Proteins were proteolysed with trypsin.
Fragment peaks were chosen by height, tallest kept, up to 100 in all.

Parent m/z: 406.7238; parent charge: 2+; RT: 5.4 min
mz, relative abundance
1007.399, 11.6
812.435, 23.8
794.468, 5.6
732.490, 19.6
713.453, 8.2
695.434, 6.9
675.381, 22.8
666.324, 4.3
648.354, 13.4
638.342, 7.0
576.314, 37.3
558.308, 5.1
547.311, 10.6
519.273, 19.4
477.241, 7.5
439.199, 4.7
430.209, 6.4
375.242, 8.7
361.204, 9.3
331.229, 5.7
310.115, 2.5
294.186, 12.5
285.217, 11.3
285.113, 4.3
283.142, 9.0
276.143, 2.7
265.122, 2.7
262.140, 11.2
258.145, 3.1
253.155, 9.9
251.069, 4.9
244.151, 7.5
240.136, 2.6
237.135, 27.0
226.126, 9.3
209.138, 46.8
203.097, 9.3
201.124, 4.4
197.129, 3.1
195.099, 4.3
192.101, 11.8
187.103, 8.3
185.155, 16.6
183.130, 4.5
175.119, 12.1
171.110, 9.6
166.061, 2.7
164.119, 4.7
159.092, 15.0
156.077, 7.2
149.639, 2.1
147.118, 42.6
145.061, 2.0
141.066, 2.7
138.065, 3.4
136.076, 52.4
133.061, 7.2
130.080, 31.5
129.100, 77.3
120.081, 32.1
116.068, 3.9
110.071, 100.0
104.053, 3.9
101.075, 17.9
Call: HVGPQFK
Est. probability: 90%
Chemical formula: C38H57N11O9
Monoisotopic mass: 811.4341 Da
Precursor mass error: -1.3 ppm
Observed mass: 811.433 Da
Peak assignments:
110.071,immonium H
120.081,immonium F
187.103,b4-H2O++
209.138,a2
237.135,b2
276.143,b3-H2O
283.142,internal-GPQ
294.186,y2
430.209,internal-GPQF
519.273,b5
576.314,y5
638.342,a6
666.324,b6
675.381,y6